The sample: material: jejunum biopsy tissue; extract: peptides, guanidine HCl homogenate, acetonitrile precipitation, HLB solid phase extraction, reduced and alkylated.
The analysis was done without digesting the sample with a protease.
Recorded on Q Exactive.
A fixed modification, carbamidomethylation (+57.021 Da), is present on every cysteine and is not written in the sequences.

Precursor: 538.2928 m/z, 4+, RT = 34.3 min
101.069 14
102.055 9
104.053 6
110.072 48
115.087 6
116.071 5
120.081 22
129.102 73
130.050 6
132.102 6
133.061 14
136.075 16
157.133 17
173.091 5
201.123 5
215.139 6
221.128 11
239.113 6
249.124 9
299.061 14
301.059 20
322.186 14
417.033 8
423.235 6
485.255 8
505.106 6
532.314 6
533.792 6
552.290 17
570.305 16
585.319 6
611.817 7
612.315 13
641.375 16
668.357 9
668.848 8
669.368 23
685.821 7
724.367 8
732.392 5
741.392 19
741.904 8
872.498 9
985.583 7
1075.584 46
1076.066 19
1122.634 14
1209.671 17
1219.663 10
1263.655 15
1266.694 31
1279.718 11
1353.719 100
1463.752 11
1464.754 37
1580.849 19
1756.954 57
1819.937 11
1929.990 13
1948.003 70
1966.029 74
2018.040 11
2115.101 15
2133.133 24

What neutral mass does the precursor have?
The value is 2149.142 Da, the product of (m/z − 1.00728) and 4.

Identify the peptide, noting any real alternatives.
* AIHTFVQSGSHLAAREKANL [0.99]

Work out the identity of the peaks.
1353.719 y13 | 1966.029 y18 | 1948.003 y18-H2O | 110.072 imm(H) | 1464.754 y14-NH3 | 1266.694 y12 | 669.368 b6 | 120.081 imm(F) | 1580.849 y15 | 741.392 y14^2 | 1209.671 y11 | 157.133 a2 | 552.290 b5-H2O | 570.305 b5 | 641.375 a6 | 1122.634 y10 | 322.186 b3 | 1463.752 y14-H2O | 221.128 int TF-CO | 668.357 y13-H2O^2 | 872.498 y8 | 102.055 imm(E) | 249.124 int TF | 668.848 y13-NH3^2 | 985.583 y9 | 423.235 b4 | 533.792 precursor-H2O^4 | 239.113 int HT | 132.102 y1 | 732.392 y14-H2O^2

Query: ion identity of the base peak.
Peak m/z 1353.719 -> y13: the last 13 residues (SGSHLAAREKANL), charge 1+.

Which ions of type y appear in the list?
y1, y8, y9, y10, y11, y12, y13, y14, y15 and y18.

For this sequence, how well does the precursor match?
The theoretical m/z is 538.2921, which gives an error of +1.3 ppm.

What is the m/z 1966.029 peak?
The peak at m/z 1966.029 is the ion y18, which here means the last 18 residues (HTFVQSGSHLAAREKANL), charge 1+.